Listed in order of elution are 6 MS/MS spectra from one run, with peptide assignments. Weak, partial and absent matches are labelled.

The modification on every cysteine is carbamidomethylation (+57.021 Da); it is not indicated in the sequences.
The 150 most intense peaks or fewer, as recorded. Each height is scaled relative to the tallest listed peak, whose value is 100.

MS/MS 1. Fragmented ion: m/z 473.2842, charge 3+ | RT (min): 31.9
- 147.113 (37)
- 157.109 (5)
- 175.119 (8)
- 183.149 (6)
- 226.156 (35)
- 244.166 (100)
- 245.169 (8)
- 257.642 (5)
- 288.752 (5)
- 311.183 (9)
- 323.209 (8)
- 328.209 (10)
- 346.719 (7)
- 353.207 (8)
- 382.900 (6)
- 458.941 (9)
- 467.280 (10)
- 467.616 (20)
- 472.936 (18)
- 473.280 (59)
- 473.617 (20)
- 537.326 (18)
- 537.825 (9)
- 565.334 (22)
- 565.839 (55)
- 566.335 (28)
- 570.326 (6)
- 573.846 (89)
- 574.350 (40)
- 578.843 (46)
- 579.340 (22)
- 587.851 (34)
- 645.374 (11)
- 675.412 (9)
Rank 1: RGRPPKPLGGGTPK
Est. probability: 0.90
Mass error: -0.4 ppm
Protein: Sister chromatid cohesion protein PDS5 homolog B (PDS5B, Q9NTI5)
Position in protein: 1290-1303
Measured neutral mass: 1416.831 Da
Order not fixed by the main ion series: R1-P4, P5-K6, P7-G11
Fragment matches: y1 (147.113); y2-H2O (226.156); y2 (244.166); y2+i (245.169); int(GRP) (311.183); int(PPK) (323.209); b6^2 (346.719); b3-NH3 (353.207); b4 (467.280); parent-NH3^3 (467.616); b11^2 (537.326); b11^2+i (537.825); b12-H2O^2 (578.843); b12-H2O^2+i (579.340); b12^2 (587.851); b6-NH3 (675.412)

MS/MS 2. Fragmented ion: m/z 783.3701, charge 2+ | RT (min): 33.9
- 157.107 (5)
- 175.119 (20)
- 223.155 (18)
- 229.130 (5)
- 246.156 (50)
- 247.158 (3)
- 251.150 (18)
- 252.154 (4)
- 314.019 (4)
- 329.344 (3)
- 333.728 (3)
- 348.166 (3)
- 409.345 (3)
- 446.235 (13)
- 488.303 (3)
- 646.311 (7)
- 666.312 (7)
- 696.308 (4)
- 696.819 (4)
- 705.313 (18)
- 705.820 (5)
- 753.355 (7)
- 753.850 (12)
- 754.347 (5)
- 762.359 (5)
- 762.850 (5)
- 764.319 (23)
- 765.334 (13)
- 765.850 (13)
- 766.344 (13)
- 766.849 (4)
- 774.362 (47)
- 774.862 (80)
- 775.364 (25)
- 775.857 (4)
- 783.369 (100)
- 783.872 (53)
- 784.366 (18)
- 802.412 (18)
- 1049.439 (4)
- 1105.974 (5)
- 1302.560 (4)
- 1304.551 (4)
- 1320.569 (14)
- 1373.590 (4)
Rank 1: YAEERDRAEAEAR
Est. probability: 0.99
Mass error: +1.7 ppm
Measured neutral mass: 1564.726 Da
Order not fixed by the main ion series: Y1-A2, E3-D6, A8-E9, A10-E11
Fragment matches: y1-H2O (157.107); y1 (175.119); y2-NH3 (229.130); y2 (246.156); y2+i (247.158); y4 (446.235); y6 (646.311); y11^2 (666.312); b12^2 (696.308); b6 (764.319); parent-H2O^2 (774.362); parent-NH3^2 (774.862); parent-NH3^2+i (775.364); parent^2 (783.369); parent^2+i (783.872); y7 (802.412); b11-H2O (1302.560); b11 (1320.569); b12-H2O (1373.590)

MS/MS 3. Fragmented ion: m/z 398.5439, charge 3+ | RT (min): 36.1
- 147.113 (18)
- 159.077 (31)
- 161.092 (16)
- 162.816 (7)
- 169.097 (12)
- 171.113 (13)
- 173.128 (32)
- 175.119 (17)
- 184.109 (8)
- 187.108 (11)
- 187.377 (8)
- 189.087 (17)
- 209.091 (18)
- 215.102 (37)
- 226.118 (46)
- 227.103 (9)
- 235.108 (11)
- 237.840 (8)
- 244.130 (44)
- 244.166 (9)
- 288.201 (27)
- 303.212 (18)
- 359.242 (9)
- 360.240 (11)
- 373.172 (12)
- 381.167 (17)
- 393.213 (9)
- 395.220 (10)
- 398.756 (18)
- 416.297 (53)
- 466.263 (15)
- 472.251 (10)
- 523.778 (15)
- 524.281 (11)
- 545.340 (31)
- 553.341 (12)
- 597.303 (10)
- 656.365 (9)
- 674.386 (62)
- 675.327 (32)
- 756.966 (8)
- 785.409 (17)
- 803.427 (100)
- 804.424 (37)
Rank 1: FDKEEEIRK
Est. probability: 0.99
Mass error: +0.9 ppm
Protein: Stalled ribosome sensor GCN1 (GCN1, Q92616)
Position in protein: 1135-1143
Measured neutral mass: 1192.610 Da
Order not fixed by the main ion series: none
Fragment matches: y1 (147.113); a2 (235.108); int(DK) (244.130); y2 (303.212); int(DKE) (373.172); y6-H2O^2 (393.213); y3 (416.297); y7^2 (466.263); y8^2 (523.778); y8^2+i (524.281); y4 (545.340); y5-H2O (656.365); y5 (674.386); y6-H2O (785.409); y6 (803.427); y6+i (804.424)

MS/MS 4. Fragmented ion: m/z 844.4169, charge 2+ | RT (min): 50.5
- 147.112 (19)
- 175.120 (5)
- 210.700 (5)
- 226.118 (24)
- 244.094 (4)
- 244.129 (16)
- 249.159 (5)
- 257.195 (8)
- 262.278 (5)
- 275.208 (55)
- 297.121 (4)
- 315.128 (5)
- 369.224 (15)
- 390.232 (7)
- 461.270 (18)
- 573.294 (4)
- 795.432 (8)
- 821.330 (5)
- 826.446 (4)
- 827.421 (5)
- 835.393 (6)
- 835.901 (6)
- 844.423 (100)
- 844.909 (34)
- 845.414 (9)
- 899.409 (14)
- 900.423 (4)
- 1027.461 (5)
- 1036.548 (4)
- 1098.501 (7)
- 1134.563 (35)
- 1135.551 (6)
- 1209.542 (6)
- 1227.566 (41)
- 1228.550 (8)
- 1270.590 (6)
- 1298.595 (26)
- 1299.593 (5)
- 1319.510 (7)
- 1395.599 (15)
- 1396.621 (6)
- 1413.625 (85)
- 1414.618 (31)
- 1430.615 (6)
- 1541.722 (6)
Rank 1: ENAIDRAEQAEADKK
Est. probability: 0.55
Competing matches: ENALDRAEQAEADKK - 0.45
The sequence fits with Ile and with Leu.
Measured neutral mass: 1686.819 Da
Fragment matches under the best match: y1 (147.112); b2 (244.094); int(DK) (244.129); y2-H2O (257.195); y2 (275.208); b3-H2O (297.121); b3 (315.128); y3 (390.232); y4 (461.270); y10^2 (573.294); parent-H2O^2 (835.393); parent-H2O^2+i (835.901); b8 (899.409); b9 (1027.461); b10 (1098.501); b11-H2O (1209.542); b11 (1227.566); b12 (1298.595); b12+i (1299.593); b13-H2O (1395.599); b13-NH3 (1396.621); b13 (1413.625); b13+i (1414.618); b14 (1541.722)

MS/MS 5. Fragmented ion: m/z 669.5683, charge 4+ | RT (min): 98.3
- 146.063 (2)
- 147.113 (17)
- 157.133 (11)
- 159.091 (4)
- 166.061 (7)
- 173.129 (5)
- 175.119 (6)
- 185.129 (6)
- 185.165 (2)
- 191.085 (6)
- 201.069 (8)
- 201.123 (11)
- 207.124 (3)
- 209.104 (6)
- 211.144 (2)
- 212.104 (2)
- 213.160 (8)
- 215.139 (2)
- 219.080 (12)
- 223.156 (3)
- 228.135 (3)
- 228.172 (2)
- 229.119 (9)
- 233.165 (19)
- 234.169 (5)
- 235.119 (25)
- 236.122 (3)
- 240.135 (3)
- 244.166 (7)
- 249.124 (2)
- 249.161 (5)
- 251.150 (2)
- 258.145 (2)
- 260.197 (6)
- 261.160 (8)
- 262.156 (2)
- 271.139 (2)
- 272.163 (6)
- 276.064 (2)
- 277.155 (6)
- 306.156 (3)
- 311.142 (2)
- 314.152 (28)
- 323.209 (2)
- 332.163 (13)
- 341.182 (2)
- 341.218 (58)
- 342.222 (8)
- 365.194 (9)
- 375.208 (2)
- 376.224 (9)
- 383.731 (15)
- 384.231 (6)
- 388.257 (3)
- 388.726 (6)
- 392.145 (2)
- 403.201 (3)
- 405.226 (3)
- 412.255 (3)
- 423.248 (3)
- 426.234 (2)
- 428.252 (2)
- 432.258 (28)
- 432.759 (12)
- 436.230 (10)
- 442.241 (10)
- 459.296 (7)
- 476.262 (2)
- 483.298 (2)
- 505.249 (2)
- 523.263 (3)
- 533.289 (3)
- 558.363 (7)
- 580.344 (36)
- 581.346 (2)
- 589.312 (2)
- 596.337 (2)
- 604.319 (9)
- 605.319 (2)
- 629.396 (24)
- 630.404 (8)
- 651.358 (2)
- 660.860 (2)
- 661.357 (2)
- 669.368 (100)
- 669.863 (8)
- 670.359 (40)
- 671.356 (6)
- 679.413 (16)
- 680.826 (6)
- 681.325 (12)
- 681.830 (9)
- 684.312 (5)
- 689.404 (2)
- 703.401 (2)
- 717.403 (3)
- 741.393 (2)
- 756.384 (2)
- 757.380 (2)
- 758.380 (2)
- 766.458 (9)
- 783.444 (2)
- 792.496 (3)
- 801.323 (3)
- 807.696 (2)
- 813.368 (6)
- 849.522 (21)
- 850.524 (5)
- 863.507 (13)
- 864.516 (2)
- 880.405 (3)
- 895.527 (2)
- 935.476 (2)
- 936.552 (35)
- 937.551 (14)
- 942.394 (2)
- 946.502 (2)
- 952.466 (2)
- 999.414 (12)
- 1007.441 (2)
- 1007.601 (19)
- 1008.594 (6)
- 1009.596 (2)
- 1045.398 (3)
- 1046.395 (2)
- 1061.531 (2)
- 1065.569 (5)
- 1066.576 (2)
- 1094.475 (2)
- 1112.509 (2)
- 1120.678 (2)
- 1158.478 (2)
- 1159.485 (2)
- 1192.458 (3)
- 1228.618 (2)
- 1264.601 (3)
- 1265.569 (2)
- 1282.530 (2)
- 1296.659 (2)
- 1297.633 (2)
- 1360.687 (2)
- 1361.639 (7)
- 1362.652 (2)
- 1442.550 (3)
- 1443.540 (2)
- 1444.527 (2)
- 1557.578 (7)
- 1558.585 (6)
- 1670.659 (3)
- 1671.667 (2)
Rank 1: AALDCSTSHLDEFYSDPHAVAGALK
Est. probability: 0.90
Mass error: +4.0 ppm
Protein: Rho GTPase-activating protein 17 (ARHGAP17, Q68EM7)
Position in protein: 301-325
Measured neutral mass: 2674.244 Da
Order not fixed by the main ion series: A1-S8, H9-F13, S15-D16, G22-A23
Fragment matches: y1 (147.113); a3 (228.172); y2 (260.197); y8^2 (383.731); y8^2+i (384.231); y4 (388.257); y9^2 (432.258); y9^2+i (432.759); y5 (459.296); y11^2 (533.289); y6 (558.363); y7 (629.396); y7+i (630.404); y8 (766.458); y9 (863.507); y9+i (864.516); y17^2 (935.476); y11 (1065.569); y11+i (1066.576); y12 (1228.618); b12-H2O (1282.530)

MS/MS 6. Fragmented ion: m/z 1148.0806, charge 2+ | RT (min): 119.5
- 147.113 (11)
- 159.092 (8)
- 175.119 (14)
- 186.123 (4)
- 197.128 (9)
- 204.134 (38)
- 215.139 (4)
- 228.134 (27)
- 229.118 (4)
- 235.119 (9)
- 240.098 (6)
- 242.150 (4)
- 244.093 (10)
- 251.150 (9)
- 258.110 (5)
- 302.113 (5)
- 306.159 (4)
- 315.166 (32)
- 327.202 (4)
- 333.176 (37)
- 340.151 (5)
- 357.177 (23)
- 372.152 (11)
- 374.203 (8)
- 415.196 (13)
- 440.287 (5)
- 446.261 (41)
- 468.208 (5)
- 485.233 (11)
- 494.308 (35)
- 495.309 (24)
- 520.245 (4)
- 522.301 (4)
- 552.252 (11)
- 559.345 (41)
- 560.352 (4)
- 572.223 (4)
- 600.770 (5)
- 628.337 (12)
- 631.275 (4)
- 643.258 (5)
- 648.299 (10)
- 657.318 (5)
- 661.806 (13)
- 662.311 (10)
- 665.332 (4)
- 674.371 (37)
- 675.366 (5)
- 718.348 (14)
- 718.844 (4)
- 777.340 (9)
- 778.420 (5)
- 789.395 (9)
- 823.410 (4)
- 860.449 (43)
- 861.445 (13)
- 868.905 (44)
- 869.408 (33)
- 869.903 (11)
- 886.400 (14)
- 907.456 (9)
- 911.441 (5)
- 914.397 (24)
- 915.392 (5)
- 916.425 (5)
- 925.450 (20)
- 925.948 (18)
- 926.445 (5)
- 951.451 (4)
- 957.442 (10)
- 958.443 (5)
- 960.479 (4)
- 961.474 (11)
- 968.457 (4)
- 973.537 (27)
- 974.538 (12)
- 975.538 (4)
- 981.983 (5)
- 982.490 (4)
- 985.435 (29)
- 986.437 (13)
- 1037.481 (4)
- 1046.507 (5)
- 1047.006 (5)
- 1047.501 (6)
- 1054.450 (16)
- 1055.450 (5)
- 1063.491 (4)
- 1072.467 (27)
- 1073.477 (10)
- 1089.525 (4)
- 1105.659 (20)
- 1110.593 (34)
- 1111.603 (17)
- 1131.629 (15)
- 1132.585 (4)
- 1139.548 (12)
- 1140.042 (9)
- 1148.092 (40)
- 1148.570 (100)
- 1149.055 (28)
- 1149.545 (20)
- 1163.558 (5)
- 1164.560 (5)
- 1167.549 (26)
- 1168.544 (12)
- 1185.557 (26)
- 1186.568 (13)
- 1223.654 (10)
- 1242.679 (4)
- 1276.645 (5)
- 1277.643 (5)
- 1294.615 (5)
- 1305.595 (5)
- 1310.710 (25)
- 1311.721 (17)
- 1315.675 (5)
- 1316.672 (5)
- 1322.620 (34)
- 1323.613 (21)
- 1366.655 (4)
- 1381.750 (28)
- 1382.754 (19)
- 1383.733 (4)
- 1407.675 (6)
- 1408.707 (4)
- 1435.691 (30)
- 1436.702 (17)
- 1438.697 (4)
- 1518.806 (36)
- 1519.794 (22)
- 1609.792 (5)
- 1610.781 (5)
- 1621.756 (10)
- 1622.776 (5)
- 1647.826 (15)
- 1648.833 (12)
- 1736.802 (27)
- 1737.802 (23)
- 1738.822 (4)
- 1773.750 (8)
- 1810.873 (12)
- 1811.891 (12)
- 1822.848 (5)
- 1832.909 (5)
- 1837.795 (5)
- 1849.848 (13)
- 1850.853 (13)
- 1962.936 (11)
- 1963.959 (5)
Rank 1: LNEQYEHASIHLWDLLEGK
Est. probability: 0.99
Mass error: +5.9 ppm
Protein: Caprin-1 (CAPRIN1, Q14444)
Position in protein: 203-221
Measured neutral mass: 2294.147 Da
Order not fixed by the main ion series: L1-N2
Fragment matches: y1 (147.113); immonium W (159.092); y2-H2O (186.123); y2 (204.134); b2 (228.134); int(DL) (229.118); int(EQ-H2O) (240.098); int(NE) (244.093); int(IH) (251.150); int(EQ) (258.110); int(WD) (302.113); y3-H2O (315.166); y3 (333.176); b3-NH3 (340.151); b3 (357.177); int(NEQ) (372.152); int(LWD) (415.196); y4 (446.261); b4-NH3 (468.208); b4 (485.233); int(HLWD) (552.252); y5 (559.345); y5+i (560.352); b5-NH3 (631.275); b5 (648.299); b11^2 (661.806); b11^2+i (662.311); y6 (674.371); b12^2 (718.348); b12^2+i (718.844); b6 (777.340); y7 (860.449); y7+i (861.445); b14^2 (868.905); b14^2+i (869.408); b14^2+2i (869.903); a7 (886.400); b7 (914.397); b15^2 (925.450); b15^2+i (925.948); b15^2+2i (926.445); a8 (957.442); a8+i (958.443); y16-NH3^2 (961.474); y8 (973.537); y8+i (974.538); y8+2i (975.538); b16^2 (981.983); b16^2+i (982.490); b8 (985.435); b8+i (986.437); b17^2 (1046.507); b17^2+i (1047.006); b17^2+2i (1047.501); b9-H2O (1054.450); b9-H2O+i (1055.450); b9 (1072.467); b9+i (1073.477); y9 (1110.593); y9+i (1111.603); parent-NH3^2 (1139.548); parent-NH3^2+i (1140.042); b10-H2O (1167.549); b10-H2O+i (1168.544); b10 (1185.557); b10+i (1186.568); a11 (1294.615); b11-NH3 (1305.595); y11 (1310.710); y11+i (1311.721); b11 (1322.620); b11+i (1323.613); y12 (1381.750); y12+i (1382.754); b12 (1435.691); b12+i (1436.702); y13 (1518.806); b13 (1621.756); b14 (1736.802); b14+i (1737.802)

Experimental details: Organism of origin: Homo sapiens. The proteins underwent trypsin digestion. The peptides were measured on Q Exactive HF.